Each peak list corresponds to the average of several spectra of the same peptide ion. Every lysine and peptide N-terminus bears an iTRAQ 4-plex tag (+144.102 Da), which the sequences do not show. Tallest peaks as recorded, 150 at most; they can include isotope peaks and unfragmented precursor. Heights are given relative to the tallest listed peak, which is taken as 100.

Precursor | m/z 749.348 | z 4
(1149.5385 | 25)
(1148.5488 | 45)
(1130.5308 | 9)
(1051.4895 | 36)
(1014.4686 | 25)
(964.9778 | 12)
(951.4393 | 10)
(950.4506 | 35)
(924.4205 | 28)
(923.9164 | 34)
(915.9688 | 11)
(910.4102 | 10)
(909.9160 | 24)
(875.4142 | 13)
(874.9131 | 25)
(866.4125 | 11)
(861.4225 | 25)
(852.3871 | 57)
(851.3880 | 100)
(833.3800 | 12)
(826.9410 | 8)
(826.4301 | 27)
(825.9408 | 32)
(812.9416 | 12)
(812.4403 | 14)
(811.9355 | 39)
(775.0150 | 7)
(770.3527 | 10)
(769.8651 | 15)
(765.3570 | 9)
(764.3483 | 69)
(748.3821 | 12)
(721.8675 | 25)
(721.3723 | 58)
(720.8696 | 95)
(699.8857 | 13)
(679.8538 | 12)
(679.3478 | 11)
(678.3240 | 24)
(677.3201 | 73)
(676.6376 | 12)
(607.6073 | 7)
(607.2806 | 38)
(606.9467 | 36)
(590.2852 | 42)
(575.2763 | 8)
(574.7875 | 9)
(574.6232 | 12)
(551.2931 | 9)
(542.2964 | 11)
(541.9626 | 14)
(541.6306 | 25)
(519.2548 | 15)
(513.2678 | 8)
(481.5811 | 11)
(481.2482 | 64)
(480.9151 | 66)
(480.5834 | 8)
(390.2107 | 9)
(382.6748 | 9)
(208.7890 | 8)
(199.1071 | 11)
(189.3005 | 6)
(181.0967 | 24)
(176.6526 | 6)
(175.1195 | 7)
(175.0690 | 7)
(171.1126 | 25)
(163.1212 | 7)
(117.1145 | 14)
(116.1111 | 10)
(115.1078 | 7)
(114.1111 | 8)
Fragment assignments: 175.1195 y1 +R, 390.2107 y3 +NT, 519.2548 y4 +E, 590.2852 y5 +A, 677.3201 y6 +S, 764.3483 y7 +S, 382.6748 y7 2+, 851.3880 y8 +S, 950.4506 y9 +V, 1051.4895 y10 +T, 1148.5488 y11 +P, 574.7875 y11 2+, 679.8538 y13 2+ +PL, 770.3527 y14 2+ +T[+79.9663], 923.9164 b14 2+, 833.3800 y8-H2O, 1130.5308 y11-H2O, 679.3478 b11-H3PO4 2+, 769.8651 b12-H3PO4 2+, 874.9131 b14-H3PO4 2+, 1014.4686 b16-NH3 2+, 171.1126 int(PT-CO), 175.0690 int(SS), 181.0967 int(PT-H2O), 199.1071 int(PT), 114.1111 reporter ion, 115.1078 reporter ion, 116.1111 reporter ion, 117.1145 reporter ion, 678.3240 y6 M+1, 765.3570 y7 M+1, 852.3871 y8 M+1, 875.4142 b14-H3PO4 2+ M+1, 924.4205 b14 2+ M+1, 951.4393 y9 M+1, 1149.5385 y11 M+1
Proposed sequence: LREQGTES[+79.9663]RSST[+79.9663]PLPTVSSSAENTR
Chance of being right: 25%
Competing matches: LREQGTESRS[+79.9663]ST[+79.9663]PLPTVSSSAENTR 20%; LREQGTESRSS[+79.9663]T[+79.9663]PLPTVSSSAENTR 15%; LREQGT[+79.9663]ESRSST[+79.9663]PLPTVSSSAENTR 15%
The fragments leave the site open.

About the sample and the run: Sample origin: Mus musculus. Ion dissociation was performed by HCD.